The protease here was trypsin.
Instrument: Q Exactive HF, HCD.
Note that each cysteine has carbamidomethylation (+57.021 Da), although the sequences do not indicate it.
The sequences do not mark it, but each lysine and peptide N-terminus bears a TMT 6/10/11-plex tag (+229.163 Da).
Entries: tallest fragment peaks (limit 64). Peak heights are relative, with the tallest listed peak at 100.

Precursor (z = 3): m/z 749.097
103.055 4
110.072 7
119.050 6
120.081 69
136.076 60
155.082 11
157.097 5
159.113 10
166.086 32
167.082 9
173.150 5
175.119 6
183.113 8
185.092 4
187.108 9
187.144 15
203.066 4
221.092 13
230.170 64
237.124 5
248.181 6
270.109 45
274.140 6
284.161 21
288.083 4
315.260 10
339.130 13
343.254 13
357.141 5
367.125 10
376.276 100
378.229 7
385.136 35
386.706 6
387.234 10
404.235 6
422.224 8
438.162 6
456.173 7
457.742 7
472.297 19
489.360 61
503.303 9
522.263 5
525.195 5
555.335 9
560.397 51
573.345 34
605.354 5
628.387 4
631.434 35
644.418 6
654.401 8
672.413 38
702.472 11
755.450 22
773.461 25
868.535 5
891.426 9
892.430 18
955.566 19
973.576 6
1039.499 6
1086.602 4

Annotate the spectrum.
mz,ion
376.276,y1
489.360,y2
560.397,y3
631.434,y4
702.472,y5
1086.602,y9
343.254,b1
472.297,b2
573.345,b3
672.413,b4
773.461,b5
973.576,b7
555.335,b3-H2O
654.401,b4-H2O
755.450,b5-H2O
868.535,b6-H2O
955.566,b7-H2O
315.260,a1
644.418,a4
155.082,internal PG
157.097,internal SP-CO
159.113,internal SV-CO
167.082,internal SP-H2O
185.092,internal SP
187.108,internal SV
270.109,internal PGD
274.140,internal SVS
284.161,internal VSP
288.083,internal GDD
357.141,internal SPGD
385.136,internal PGDD
456.173,internal PGDDA
230.170,intact tag

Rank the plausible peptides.
IETVTISVSPGDDAAALK
ID confidence: firm, 99%

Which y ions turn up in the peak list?
y1, y2, y3, y4, y5 and y9.

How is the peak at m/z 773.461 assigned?
m/z 773.461 represents b5, namely the first 5 residues (IETVT), charge 1+.